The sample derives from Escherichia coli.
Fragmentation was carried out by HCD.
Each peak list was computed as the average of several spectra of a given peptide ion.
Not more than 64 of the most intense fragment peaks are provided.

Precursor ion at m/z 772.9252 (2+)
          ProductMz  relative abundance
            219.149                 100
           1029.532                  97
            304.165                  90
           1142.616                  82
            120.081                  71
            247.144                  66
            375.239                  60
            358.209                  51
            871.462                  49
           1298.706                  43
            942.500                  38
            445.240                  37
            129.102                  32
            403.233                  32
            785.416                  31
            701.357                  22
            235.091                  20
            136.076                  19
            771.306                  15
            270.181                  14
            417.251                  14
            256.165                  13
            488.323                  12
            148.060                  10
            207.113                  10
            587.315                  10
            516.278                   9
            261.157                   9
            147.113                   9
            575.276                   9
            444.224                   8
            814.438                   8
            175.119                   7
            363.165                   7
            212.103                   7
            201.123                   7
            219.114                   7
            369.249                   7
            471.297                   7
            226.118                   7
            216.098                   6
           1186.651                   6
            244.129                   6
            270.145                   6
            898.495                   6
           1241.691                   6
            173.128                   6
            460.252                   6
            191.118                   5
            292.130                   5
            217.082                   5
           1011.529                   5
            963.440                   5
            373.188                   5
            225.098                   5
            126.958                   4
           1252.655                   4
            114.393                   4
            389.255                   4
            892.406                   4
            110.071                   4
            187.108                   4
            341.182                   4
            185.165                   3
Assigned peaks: y1 147.113; y2 261.157; y3 358.209; y4 445.240; y5 516.278; y6 587.315; y7 701.357; y8 814.438; y9 871.462; y10 942.500; y12 1142.616; y13 1241.691; y14 1298.706; b2 247.144; b3 304.165; b4 403.233; y1-H2O 129.102; y2-NH3 244.129; y3-NH3 341.182; a2 219.149; a4 375.239; internal LS-CO 173.128; internal LS 201.123; internal PN 212.103; internal SAG 216.098; internal VGV 256.165; internal GVL 270.181; internal VGVL 369.249; imm F 120.081
Matches:
* FVGVLSAGINAASPNK [0.99]
PTMs: none; Explained intensity: 71%; Protein match: Maltose/maltodextrin-binding periplasmic protein (malE, P0AEX9); Residues: 284-299; Organism: Escherichia coli